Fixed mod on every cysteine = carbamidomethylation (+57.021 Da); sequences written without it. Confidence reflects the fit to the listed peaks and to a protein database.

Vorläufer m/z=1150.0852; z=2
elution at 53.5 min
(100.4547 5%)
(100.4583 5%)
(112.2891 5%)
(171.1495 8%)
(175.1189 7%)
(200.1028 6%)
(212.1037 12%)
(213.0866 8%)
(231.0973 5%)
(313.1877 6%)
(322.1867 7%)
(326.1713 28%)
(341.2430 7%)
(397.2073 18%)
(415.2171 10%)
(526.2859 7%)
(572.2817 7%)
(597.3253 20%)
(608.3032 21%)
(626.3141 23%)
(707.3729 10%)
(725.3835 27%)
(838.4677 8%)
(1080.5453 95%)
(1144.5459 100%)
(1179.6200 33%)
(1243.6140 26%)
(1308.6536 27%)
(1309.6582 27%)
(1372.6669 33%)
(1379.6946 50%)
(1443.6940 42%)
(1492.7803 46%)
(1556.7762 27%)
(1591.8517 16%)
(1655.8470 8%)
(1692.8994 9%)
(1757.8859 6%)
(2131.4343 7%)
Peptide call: ETLAQTVLAEVPTQM[Oxidation]VSYFR
Est. probability: 99%
Mods: oxidation on M15
Formula: C102H163N25O33S
Monoisotopic mass: 2298.1566 Da
Intensity explained: 86%
Cleavages seen: 11 of 19
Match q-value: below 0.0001
Protein match: Copine-1 (Cpne1, Q8C166)
Position in protein: 494-513
Organism: Mus musculus
Neutral mass: 2298.156 Da
Stretches of unproven order: E1-T2, L3-A4, Q5-T6, P12-V16, S17-Y18
Peak identities:
175.1189	y1
322.1867	y2
572.2817	y4
1144.5459	y9
1243.6140	y10
1372.6669	y11
1443.6940	y12
1556.7762	y13
1655.8470	y14
231.0973	b2
415.2171	b4
1080.5453	y9-64
1179.6200	y10-64
1308.6536	y11-64
1379.6946	y12-64
1492.7803	y13-64
1591.8517	y14-64
1692.8994	y15-64
213.0866	b2-18
326.1713	b3-18
397.2073	b4-18
626.3141	b6-18
725.3835	b7-18
838.4677	b8-18
200.1028	int AQ
313.1877	int LAQ
1309.6582	y11-64 iso1

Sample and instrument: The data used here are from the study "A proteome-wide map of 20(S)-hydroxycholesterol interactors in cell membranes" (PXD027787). The specimen is from Mus musculus. Recorded for this sample: strain: NIH3T3; material: cell lysate; extract: biotinylated 20(S)-hydroxycholesterol probe pulldown. Enzyme: trypsin. Ions fragmented via HCD.